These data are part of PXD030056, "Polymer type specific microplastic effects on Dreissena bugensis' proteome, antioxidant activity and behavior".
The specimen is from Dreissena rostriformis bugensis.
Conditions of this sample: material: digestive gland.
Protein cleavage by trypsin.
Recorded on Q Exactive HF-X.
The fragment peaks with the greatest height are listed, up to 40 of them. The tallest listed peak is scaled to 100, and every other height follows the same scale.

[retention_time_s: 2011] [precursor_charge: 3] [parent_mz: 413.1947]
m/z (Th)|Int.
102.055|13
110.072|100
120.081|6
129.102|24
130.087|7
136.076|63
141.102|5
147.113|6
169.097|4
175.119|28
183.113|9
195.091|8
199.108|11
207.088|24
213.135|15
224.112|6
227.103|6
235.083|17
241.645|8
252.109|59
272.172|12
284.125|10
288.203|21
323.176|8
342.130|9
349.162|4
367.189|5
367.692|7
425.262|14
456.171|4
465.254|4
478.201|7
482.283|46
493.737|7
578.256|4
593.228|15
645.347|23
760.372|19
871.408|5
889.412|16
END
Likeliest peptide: HNPEDYGHLR
Est. probability: 99%
Close rivals: none
Modified residues: none
Formula: C53H76N18O17
Precursor mass error: -1.1 ppm
Intensity explained: 80%
Termini: one end was not made by the enzyme
Labelled peaks: 175.119 is y1+, 288.203 is y2+, 425.262 is y3+, 213.135 is y3++, 482.283 is y4+, 241.645 is y4++, 645.347 is y5+, 323.176 is y5++, 760.372 is y6+, 889.412 is y7+, 493.737 is y8++, 252.109 is b2+, 349.162 is b3+, 478.201 is b4+, 593.228 is b5+, 465.254 is y4-NH3+, 871.408 is y7-H2O+, 235.083 is b2-NH3+, 224.112 is a2+, 199.108 is int PE-CO, 227.103 is int PE, 342.130 is int PED, 456.171 is int NPED, 102.055 is immonium E, 110.072 is immonium H, 136.076 is immonium Y